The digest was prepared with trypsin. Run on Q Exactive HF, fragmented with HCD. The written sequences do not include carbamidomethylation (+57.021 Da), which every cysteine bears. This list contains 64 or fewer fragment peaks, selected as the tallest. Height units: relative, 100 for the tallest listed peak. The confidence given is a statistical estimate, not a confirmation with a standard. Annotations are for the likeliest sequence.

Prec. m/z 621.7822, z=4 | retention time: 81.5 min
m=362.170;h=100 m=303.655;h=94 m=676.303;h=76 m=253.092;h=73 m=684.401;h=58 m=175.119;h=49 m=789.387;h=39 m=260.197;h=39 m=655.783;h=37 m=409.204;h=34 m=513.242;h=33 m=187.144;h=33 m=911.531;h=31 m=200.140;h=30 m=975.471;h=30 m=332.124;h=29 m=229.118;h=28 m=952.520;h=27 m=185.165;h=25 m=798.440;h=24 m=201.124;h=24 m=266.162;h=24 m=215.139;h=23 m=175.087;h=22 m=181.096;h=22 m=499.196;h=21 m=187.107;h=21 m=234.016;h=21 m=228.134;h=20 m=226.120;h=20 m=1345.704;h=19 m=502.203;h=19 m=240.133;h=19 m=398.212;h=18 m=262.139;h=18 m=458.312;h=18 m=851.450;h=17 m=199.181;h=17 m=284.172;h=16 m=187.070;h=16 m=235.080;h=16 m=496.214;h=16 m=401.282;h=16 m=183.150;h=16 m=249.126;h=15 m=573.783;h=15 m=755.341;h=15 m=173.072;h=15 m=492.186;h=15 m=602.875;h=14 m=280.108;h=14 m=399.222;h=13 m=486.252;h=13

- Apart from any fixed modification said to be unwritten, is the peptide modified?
  Yep: oxidation on M3.

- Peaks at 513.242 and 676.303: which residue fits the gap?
  The interval measures 163.061 and matches tyrosine (Y), residue mass 163.063.

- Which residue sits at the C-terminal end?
  K = lysine.

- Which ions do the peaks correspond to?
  [(284.172, "y_2 +HK"), (398.212, "y_3 +N"), (513.242, "y_4 +D"), (676.303, "y_5 +Y"), (789.387, "y_6 +L"), (975.471, "y_7 +W"), (253.092, "b_2 +DH"), (499.196, "b_4 +M(ox)V"), (492.186, "b_8++"), (655.783, "b_11++ +VLD"), (755.341, "b_13++ +AQ"), (266.162, "y_2-H2O"), (496.214, "y_4-NH3"), (235.080, "b_2-H2O"), (399.222, "internal VLDA")]

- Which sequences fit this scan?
  DHM(ox)VTMHDVLDAQWLYDNHK
Reliability: high
Other candidates: DHMVTM(ox)HDVLDAQWLYDNHK (very low)